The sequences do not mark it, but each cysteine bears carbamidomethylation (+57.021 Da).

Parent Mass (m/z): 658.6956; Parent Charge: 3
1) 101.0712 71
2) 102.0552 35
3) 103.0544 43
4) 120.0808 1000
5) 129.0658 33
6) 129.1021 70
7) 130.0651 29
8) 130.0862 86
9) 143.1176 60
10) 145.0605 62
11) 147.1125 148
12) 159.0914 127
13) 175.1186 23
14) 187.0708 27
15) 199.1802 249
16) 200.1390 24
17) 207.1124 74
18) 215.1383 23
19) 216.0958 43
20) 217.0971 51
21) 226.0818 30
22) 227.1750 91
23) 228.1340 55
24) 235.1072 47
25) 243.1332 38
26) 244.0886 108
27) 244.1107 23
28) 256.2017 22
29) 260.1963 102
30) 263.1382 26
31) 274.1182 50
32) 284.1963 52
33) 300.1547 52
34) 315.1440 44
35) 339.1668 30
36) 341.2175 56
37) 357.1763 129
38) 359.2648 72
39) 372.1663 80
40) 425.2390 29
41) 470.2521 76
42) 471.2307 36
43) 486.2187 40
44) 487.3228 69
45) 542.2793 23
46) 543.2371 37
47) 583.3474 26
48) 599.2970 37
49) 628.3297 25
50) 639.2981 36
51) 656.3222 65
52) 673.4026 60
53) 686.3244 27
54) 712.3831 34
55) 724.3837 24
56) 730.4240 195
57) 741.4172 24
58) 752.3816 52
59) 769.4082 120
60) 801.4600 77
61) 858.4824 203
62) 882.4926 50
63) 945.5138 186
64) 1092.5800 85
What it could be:
1) IINELEGIFSGAGWQVLK, probability 0.99
PTMs: none | Monoisotopic mass: 1973.0622 Da | Error: +1.4 ppm | Matched intensity: 83% | Bond coverage: 15 of 17 | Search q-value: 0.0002 | Order not fixed by the main ion series: E4-L5
Labelled peaks: 120.08 (F immonium), 199.18 (a2), 858.48 (y8), 730.42 (y6), 945.51 (y9), 147.11 (y1), 357.18 (int INE), 159.09 (W immonium), 769.41 (b7), 260.20 (y2), 227.18 (b2), 130.09 (y1-NH3), 1092.58 (y10), 372.17 (int GWQ), 801.46 (y7), 207.11 (int FS-CO), 359.26 (y3), 101.07 (Q immonium), 129.10 (y1-H2O), 487.32 (y4), 145.06 (int SG), 673.40 (y5), 341.22 (b3), 228.13 (int IN), 300.15 (int LEG), 752.38 (b7-NH3), 217.10 (int FS-H2O), 882.49 (b8), 235.11 (int FS), 315.14 (int WQ), 216.10 (int SGA), 486.22 (int NELE), 243.13 (int EL), 471.23 (int GWQV), 102.06 (E immonium), 712.38 (b6), 129.07 (int GA), 339.17 (int INE-H2O), 187.07 (int EG), 583.35 (b5), 200.14 (int IN-CO), 741.42 (a7), 215.14 (int EL-CO)

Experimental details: Protease used: trypsin. These are HCD spectra acquired on Q Exactive HF.